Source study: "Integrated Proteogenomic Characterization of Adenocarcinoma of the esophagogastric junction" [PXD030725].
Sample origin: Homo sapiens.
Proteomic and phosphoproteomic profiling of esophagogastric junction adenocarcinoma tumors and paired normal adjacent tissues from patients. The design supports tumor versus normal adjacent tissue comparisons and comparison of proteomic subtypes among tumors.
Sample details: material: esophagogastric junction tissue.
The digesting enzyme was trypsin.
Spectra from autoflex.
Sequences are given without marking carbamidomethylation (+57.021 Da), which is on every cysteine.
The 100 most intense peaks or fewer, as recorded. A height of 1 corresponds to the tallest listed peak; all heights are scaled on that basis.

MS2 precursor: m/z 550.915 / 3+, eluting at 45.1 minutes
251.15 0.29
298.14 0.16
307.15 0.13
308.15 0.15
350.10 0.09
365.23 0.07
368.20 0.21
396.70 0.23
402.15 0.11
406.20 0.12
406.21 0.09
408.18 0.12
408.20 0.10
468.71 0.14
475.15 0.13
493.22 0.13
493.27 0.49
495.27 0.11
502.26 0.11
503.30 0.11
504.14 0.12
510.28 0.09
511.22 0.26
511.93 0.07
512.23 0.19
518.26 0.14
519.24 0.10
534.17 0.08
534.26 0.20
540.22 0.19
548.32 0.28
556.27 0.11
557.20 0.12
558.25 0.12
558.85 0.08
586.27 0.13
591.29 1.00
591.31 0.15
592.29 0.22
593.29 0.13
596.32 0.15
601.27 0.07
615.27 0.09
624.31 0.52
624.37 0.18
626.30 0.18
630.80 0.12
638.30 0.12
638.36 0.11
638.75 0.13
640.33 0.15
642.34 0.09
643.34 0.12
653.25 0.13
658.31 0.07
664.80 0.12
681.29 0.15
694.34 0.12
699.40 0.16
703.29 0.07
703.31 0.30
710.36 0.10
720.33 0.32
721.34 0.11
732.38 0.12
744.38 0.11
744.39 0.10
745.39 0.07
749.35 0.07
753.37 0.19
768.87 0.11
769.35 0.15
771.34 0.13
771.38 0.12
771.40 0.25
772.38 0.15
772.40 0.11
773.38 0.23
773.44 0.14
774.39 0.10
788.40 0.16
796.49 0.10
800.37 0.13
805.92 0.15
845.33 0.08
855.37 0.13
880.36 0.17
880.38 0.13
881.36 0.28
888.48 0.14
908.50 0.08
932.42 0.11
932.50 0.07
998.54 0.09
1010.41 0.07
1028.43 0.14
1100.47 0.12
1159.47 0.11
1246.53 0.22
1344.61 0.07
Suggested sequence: LHLEMFCEGQVCK, high
Modifications: only the fixed ones | Bonds covered: 9 of 12 | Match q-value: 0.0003 | From protein: Retinoid-binding protein 7 (RBP7, Q96R05) | Residues: 116-128 | Taxon: Homo sapiens | Order not shown by the fragments: L1-H2, L3-E4, C12-K13
Peaks accounted for: y3 +VCK 406.21; y4 +Q 534.26; y5 +G 591.29; y6 +E 720.33; y7 +C 880.36; b2 +LH 251.15; b4 +LE 493.27; b5 +M 624.31; b6 +F 771.38; b11 1344.61; y6-NH3 703.31; y8-NH3 1010.41; b6-H2O 753.37; a5 596.32; internal CEGQ 475.15; y5 isotope 592.29